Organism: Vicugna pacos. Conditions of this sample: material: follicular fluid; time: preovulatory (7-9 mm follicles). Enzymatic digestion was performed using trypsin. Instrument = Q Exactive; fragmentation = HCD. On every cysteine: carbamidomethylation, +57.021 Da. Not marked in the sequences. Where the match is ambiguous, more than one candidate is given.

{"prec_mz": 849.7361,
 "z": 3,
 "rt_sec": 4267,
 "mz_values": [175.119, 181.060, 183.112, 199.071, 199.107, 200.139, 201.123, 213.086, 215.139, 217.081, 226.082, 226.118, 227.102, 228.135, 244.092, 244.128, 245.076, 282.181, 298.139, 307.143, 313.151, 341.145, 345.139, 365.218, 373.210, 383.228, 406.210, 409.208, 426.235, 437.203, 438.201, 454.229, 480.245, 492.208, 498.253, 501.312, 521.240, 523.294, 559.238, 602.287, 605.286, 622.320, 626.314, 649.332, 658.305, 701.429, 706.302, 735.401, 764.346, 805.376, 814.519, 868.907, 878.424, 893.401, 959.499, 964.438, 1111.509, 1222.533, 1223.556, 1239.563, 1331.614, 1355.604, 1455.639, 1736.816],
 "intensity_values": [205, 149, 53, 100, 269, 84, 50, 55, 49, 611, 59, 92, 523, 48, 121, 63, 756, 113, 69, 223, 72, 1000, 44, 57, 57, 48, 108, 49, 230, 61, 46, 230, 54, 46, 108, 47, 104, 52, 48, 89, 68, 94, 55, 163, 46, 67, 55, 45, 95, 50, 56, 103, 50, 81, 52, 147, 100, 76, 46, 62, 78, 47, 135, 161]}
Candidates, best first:
1. DEIPENLPAITDQFAEDKDVCK - confident
Bond coverage: 11 of 21
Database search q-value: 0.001
From protein: Albumin (ALB, A0A6I9IHM8)
Precursor neutral mass: 2546.186 Da
Fragment assignments: 307.143 is y2, 406.210 is y3, 521.240 is y4, 649.332 is y5, 893.401 is y7, 964.438 is y8, 1111.509 is y9, 1239.563 is y10, 1455.639 is y12, 1736.816 is y15, 868.907 is y15^2+, 245.076 is b2, 438.201 is y7-H2O^2+, 1222.533 is y10-NH3, 437.203 is b4-H2O, 217.081 is a2, 282.181 is LPA internal, 341.145 is PEN internal, 345.139 is TDQ internal, 383.228 is PAIT internal, 454.229 is IPEN internal, 492.208 is TDQF internal, 498.253 is PAITD internal, 622.320 is PENLPA internal, 626.314 is PAITDQ internal